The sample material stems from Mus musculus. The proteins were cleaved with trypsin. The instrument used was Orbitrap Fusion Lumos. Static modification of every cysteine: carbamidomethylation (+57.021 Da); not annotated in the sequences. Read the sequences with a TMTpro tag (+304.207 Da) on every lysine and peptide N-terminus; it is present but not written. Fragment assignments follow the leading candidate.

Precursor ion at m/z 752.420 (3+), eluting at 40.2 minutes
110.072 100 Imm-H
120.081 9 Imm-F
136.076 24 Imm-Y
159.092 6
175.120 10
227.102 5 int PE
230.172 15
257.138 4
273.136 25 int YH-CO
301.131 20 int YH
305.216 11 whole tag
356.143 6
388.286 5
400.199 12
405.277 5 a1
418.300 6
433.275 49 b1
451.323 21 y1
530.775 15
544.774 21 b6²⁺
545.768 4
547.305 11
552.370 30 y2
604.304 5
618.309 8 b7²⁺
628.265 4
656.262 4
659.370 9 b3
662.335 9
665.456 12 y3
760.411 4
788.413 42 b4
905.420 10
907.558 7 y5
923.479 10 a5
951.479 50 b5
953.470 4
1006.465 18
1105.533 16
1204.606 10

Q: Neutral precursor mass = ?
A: Take the m/z, subtract 1.00728, multiply what remains by 3, and you get 2254.238 Da.

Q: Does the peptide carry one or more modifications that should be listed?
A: No, nothing to report.

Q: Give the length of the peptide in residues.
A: A total of 13 residues.

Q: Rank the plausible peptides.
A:
1. QPEEYHFLNQITK - 99%